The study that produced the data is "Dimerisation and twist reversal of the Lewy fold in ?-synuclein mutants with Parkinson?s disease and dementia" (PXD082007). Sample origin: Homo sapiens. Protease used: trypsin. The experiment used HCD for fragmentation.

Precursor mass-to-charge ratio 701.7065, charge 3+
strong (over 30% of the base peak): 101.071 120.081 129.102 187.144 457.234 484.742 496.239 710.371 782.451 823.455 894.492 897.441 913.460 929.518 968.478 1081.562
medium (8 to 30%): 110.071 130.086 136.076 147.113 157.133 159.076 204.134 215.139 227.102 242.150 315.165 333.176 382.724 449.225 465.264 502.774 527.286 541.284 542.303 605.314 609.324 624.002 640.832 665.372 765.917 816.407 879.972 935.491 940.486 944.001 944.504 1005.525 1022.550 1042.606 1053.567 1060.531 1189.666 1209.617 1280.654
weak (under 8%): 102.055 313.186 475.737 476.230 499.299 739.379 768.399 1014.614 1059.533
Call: TGNLRPEEALQALTIYEGK
Posterior probability: 99%
Theoretical neutral mass: 2102.1008 Da; Precursor error: -1.5 ppm; Bond coverage: 14 of 18; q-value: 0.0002; Organism: Homo sapiens; Neutral mass: 2102.098 Da; Termini: one end was not made by the enzyme
Annotated peaks:
968.48,b9
710.37,y6
1081.56,b10
496.24,y4
894.49,y8
187.14,internal LT-CO
484.74,b9²⁺
823.46,y7
129.10,y1-H2O
101.07,Q immonium
897.44,b8
204.13,y2
609.32,y5
1022.55,y9
605.31,b11²⁺
215.14,internal LT
640.83,b12²⁺
541.28,b10²⁺
1005.53,y9-NH3
542.30,b5
333.18,y3
136.08,Y immonium
1053.57,a10
449.23,b8²⁺
242.15,internal LQ
147.11,y1
502.77,y9-H2O²⁺
315.17,y3-H2O
940.49,a9
159.08,b2
130.09,y1-NH3
227.10,internal PE
1209.62,b11
1280.65,b12
739.38,b14-NH3²⁺
475.74,b9-H2O²⁺
102.06,E immonium
313.19,internal ALQ
768.40,b7
476.23,b9-NH3²⁺